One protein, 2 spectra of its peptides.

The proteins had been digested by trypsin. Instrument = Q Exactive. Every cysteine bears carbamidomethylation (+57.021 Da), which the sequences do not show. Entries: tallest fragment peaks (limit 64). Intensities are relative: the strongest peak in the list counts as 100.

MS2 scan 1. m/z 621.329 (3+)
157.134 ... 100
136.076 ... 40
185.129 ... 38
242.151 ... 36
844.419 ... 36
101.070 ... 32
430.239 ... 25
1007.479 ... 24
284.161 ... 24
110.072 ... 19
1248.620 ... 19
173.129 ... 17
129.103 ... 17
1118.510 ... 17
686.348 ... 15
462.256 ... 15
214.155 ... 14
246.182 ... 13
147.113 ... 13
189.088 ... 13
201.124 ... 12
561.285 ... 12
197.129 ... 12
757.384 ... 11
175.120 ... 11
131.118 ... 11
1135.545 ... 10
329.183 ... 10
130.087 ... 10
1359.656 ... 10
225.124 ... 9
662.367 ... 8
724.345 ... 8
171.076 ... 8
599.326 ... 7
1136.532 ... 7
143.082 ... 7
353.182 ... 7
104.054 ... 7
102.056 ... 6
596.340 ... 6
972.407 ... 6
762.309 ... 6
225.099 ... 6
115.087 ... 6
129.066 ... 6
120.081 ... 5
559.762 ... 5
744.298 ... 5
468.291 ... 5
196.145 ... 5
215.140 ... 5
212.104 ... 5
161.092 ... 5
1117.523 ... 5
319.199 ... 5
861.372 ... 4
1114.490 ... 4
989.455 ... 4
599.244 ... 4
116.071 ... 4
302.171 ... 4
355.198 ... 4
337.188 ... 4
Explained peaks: Q immonium (101.070), E immonium (102.056), H immonium (110.072), y1-H2O (129.103), y1-NH3 (130.087), Y immonium (136.076), y1 (147.113), a2 (157.134), int(TS-CO) (161.092), int(TS-H2O) (171.076), int(SL-CO) (173.129), b2 (185.129), int(TS) (189.088), int(LT-H2O) (197.129), int(SL) (201.124), int(LQ-CO) (214.155), int(LT) (215.140), int(SH) (225.099), int(LQ) (242.151), y2 (246.182), int(LTS-H2O) (284.161), int(LTS) (302.171), int(SLQ) (329.183), b4-H2O (355.198), y4 (462.256), y10-NH3++ (559.762), b6-H2O (596.340), y6 (686.348), y7 (757.384), y8 (844.419), y9 (1007.479), y10-H2O (1117.523), y10-NH3 (1118.510), y10 (1135.545), y11 (1248.620), y12-NH3 (1359.656)
Top hit: ALTSLQIQYSASHSEVK
Assignment confidence: confident, 99%

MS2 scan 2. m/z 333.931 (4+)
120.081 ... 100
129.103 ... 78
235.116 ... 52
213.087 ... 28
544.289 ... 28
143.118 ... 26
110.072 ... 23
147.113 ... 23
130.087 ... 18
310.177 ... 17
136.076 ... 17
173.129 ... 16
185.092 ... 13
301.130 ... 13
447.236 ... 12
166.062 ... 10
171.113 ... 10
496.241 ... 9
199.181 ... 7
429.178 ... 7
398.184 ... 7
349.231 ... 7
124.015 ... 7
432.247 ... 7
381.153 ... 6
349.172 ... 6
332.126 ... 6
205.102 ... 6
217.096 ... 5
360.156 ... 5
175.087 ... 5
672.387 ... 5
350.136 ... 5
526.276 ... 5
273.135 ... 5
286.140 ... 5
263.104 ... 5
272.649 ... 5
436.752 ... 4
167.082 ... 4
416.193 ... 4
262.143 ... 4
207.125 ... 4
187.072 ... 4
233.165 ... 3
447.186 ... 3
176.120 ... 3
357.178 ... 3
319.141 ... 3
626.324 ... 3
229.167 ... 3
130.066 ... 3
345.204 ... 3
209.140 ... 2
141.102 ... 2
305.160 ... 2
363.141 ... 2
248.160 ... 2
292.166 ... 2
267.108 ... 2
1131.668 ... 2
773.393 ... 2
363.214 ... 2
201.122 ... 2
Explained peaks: H immonium (110.072), F immonium (120.081), y1-H2O (129.103), y1-NH3 (130.087), Y immonium (136.076), y1 (147.113), a2 (171.113), y4++ (272.649), a3 (286.140), y2-H2O (292.166), y2 (310.177), int(DFS-H2O) (332.126), int(DFS) (350.136), int(PDF) (360.156), int(KPH) (363.214), int(PHY) (398.184), y7++ (436.752), int(PDFS) (447.186), y3 (447.236), y4-H2O (526.276), y4 (544.289), y5 (672.387)
Top hit: TPDFSIKPHYK
Assignment confidence: confident, 99%

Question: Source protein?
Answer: ATP-grasp domain-containing protein (HMPREF9195_00278, A0AA87NN07, Treponema medium).

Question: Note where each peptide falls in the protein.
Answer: ALTSLQIQYSASHSEVK (240-256), TPDFSIKPHYK (302-312).

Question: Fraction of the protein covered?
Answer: Of the 380 residues in the protein, the peptides cover 28, or 7%.